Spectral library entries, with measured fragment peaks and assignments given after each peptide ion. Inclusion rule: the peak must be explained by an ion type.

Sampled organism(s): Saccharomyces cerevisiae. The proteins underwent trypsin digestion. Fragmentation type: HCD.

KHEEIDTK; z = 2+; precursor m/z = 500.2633
84.081	63 (imm K-NH3)
86.097	5 (imm L/I)
101.108	8 (a1)
110.072	20 (imm H)
129.103	67 (y1-H2O)
130.087	11 (y1-NH3)
147.114	26 (y1)
230.152	14 (y2-H2O)
239.116	7 (HE-CO internal)
248.163	100 (y2)
249.137	6 (b2-NH3)
259.095	3 (EE internal)
266.163	13 (b2)
267.111	13 (HE internal)
363.191	6 (y3)
376.686	3 (b6++)
377.196	4 (b3-H2O)
378.145	3 (HEE-H2O internal)
395.207	4 (b3)
396.155	6 (HEE internal)
418.205	3 (b7-H2O++)
427.210	3 (b7++)
436.215	43 (y7++)
476.276	6 (y4)
491.258	5 (parent-H2O++)
491.751	8 (parent-NH3++)
509.240	7 (HEEI internal)
524.252	4 (b4)
605.319	9 (y5)
637.335	4 (b5)
716.351	6 (y6-H2O)
734.362	30 (y6)
752.364	31 (b6)
835.397	2 (b7-H2O)
853.411	6 (b7)
871.422	29 (y7)
Confidence in the match: 99%

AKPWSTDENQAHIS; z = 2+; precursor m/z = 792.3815
110.072	35 (imm H)
159.093	6 (imm W)
200.141	25 (b2)
219.136	6 (y2)
223.157	8 (HI-CO internal)
251.153	11 (HI internal)
256.147	32 (PW-CO internal)
280.168	6 (b3-NH3)
284.142	51 (PW internal)
356.197	22 (y3)
371.174	8 (PWS internal)
427.234	8 (y4)
587.252	7 (PWSTD internal)
644.290	4 (y11++)
674.807	6 (b12-NH3++)
683.320	23 (b12++)
683.818	31 (y12-H2O++)
692.818	100 (y12++)
739.861	7 (b13++)
798.382	9 (y7)
913.412	10 (y8)
996.450	15 (y9-H2O)
1014.461	13 (y9)
1083.478	4 (y10-H2O)
1101.495	57 (y10)
1157.536	4 (b10)
1228.576	11 (b11)
1287.576	16 (y11)
1384.631	35 (y12)
Confidence in the match: 99%

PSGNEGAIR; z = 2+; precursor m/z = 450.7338
86.097	3 (imm L/I)
87.056	1 (imm N)
112.088	1 (imm R-NH3)
145.062	1 (SG internal)
157.098	27 (a2)
158.094	2 (y1-NH3)
167.083	3 (b2-H2O)
175.120	15 (y1)
185.094	15 (b2)
224.105	4 (b3-H2O)
242.116	2 (b3)
259.106	1 (SGN internal)
271.179	4 (y2-NH3)
288.206	3 (y2)
301.117	1 (GNE internal)
339.133	1 (b4-NH3)
342.217	1 (y3-NH3)
356.160	3 (b4)
359.244	2 (y3)
399.239	2 (y4-NH3)
416.266	22 (y4)
441.729	1 (parent-H2O++)
442.221	2 (parent-NH3++)
527.299	3 (y5-H2O)
545.309	9 (y5)
596.237	1 (b7-NH3)
642.327	2 (y6-NH3)
659.353	7 (y6)
698.361	1 (y7-H2O)
699.348	3 (y7-NH3)
716.374	46 (y7)
785.396	7 (y8-H2O)
786.383	7 (y8-NH3)
803.407	100 (y8)
Confidence in the match: 99%

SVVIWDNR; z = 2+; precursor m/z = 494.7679
86.097	100 (imm L/I)
88.040	6 (imm D)
159.114	34 (a2)
175.120	4 (y1)
187.109	22 (b2)
286.179	8 (b3)
289.164	15 (y2)
404.192	3 (y3)
590.273	24 (y4)
703.358	18 (y5)
802.427	20 (y6)
Confidence in the match: 99%

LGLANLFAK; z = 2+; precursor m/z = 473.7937
84.081	4 (imm K-NH3)
86.097	100 (imm L/I)
120.082	9 (imm F)
129.103	7 (y1-H2O)
130.087	4 (y1-NH3)
143.119	9 (a2)
147.114	7 (y1)
171.114	12 (b2)
200.141	3 (y2-H2O)
218.152	6 (y2)
284.199	3 (b3)
299.174	7 (LAN internal)
356.197	3 (GLAN internal)
365.222	9 (y3)
446.244	3 (ANLF internal)
452.255	3 (b5-NH3)
469.282	2 (b5)
478.307	4 (y4)
592.351	8 (y5)
663.389	23 (y6)
776.474	9 (y7)
833.496	31 (y8)
Confidence in the match: 99%